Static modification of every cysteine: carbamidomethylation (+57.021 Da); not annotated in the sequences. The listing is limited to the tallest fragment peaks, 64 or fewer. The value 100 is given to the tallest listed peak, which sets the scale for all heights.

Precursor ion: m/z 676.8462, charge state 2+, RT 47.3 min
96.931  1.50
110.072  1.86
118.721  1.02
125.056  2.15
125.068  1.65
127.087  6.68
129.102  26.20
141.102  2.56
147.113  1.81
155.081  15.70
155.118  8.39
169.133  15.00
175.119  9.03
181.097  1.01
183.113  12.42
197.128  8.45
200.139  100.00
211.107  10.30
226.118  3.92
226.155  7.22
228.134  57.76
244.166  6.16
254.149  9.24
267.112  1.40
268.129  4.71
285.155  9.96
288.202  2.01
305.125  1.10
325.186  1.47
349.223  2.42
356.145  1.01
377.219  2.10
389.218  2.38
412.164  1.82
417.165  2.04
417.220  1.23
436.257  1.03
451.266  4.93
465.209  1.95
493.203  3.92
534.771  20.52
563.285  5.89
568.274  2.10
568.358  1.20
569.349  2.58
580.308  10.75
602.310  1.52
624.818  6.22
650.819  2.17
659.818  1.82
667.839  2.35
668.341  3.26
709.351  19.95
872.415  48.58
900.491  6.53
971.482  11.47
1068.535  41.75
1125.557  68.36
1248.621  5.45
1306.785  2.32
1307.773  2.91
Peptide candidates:
1. NLGPVYEEYLR (99%)
PTMs: none; Chemical formula: C62H93N15O19; Calculated monoisotopic mass: 1351.6772 Da; Explained intensity: 78%; Bonds covered: 9 of 10; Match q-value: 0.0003; Taxon: Psylliodes chrysocephalus; Observed mass: 1351.678 Da
Explained peaks:
127.087  internal-GP-CO
155.081  internal-GP
169.133  internal-PV-CO
175.119  y1
197.128  internal-PV
200.139  a2
211.107  b2-NH3
228.134  b2
254.149  internal-GPV
268.129  b3-NH3
285.155  b3
288.202  y2
451.266  y3
534.771  y8++
563.285  y9++
580.308  y4
667.839  p-H2O++
668.341  p-H2O++ iso1
709.351  y5
872.415  y6
971.482  y7
1068.535  y8
1125.557  y9

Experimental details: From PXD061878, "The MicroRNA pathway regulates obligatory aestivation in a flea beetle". Species: Psylliodes chrysocephalus. Recorded for this sample: material: whole body, adult females (pool of 4). Cleavage enzyme: trypsin. The measurements used Q Exactive as the mass spectrometer and HCD for fragmentation.